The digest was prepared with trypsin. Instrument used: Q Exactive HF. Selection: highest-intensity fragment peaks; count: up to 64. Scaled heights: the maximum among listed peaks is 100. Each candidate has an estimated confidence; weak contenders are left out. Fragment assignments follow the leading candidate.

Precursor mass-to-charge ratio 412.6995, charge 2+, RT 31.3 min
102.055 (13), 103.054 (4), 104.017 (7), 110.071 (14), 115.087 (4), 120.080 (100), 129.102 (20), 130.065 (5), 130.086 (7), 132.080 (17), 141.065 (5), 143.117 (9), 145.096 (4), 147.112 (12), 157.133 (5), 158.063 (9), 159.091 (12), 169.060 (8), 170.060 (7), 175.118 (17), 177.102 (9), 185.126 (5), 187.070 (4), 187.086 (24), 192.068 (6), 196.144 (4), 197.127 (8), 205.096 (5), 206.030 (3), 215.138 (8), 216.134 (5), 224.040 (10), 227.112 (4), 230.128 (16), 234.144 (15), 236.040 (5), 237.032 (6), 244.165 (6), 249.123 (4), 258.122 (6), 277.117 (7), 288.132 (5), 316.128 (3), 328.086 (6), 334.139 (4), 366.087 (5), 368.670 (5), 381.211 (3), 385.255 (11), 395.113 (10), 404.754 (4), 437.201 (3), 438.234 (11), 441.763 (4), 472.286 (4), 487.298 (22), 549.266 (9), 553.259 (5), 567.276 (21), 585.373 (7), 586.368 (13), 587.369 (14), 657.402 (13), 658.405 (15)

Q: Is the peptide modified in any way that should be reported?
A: No.

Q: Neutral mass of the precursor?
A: Computed: 823.384 Da. Method: (m/z − 1.00728) × 2.

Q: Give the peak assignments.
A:
ion	m/z
y_1 +K	147.112
y_2 +S	234.144
y_3 +F	381.211
y_4 +G	438.234
y_5 +E	567.276
b_2 +AW	258.122
y_1-18	129.102
y_1-17	130.086
y_2-18	216.134
y_5-18	549.266
y_6-17(2+)	368.670
a_2	230.128
imm(E)	102.055
imm(F)	120.080
imm(W)	159.091

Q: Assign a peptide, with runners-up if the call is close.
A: AWEGFSK
Match probability: 0.99
Likely co-fragmented peptide: EGFELAVSRPK/3 at m/z 411.56, with b_2 187.070, y_2 244.165, b_3 334.139, y_4 487.298, y_5 586.368, y_6 657.402